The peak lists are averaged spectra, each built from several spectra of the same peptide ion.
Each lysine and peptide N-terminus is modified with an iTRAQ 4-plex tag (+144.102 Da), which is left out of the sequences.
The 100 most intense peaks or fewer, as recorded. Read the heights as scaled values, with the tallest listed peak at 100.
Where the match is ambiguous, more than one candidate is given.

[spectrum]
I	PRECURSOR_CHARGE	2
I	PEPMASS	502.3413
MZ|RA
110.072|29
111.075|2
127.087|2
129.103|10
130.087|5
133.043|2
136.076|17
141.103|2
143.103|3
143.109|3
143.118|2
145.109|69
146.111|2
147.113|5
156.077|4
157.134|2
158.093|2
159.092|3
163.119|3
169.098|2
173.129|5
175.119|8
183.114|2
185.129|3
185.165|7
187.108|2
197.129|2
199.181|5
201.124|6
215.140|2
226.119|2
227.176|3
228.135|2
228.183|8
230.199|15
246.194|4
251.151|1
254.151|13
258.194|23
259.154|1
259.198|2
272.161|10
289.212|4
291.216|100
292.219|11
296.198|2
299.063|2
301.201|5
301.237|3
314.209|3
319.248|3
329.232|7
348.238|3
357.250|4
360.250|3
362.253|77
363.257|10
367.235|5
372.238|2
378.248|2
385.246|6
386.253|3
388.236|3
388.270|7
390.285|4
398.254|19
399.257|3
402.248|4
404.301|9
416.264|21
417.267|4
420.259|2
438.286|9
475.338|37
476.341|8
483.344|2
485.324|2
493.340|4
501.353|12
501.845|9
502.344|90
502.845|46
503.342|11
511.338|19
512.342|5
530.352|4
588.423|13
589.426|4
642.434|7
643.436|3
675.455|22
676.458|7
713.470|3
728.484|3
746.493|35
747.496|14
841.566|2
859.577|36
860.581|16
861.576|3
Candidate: LASLIAK (0.99)
Modified residues: only the fixed ones; Molecular formula: C41[13C]6H86N10[15N]2O11; Theoretical neutral mass: 1002.6681 Da; Bonds covered: 6 of 6
Peaks accounted for: whole tag (145.109), whole tag 13C (146.111), IA-CO internal (157.134), SL-CO internal (173.129), SL-H2O internal (183.114), IA internal (185.129), LI-CO internal (199.181), SL internal (201.124), LI internal (227.176), a1 (230.199), ASL-H2O internal (254.151), b1 (258.194), b1 13C (259.198), ASL internal (272.161), y1 (291.216), y1 13C (292.219), SLI-H2O internal (296.198), a2 (301.237), SLI internal (314.209), b2 (329.232), y2 (362.253), y2 13C (363.257), ASLI internal (385.246), ASLI internal 13C (386.253), a3 (388.270), b3-H2O (398.254), b3-H2O 13C (399.257), b3 (416.264), b3 13C (417.267), y3 (475.338), y3 13C (476.341), parent-H2O 2+ (493.340), parent 2+ (502.344), parent 2+ 13C (502.845), parent 2+ 13C2 (503.342), b4-H2O (511.338), b4-H2O 13C (512.342), y4 (588.423), y4 13C (589.426), b5 (642.434), b5 13C (643.436), y5 (675.455), y5 13C (676.458), b6 (713.470), y6-H2O (728.484), y6 (746.493), y6 13C (747.496)

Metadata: The sample is from Plasmodium falciparum. For these spectra the fragmentation method was HCD.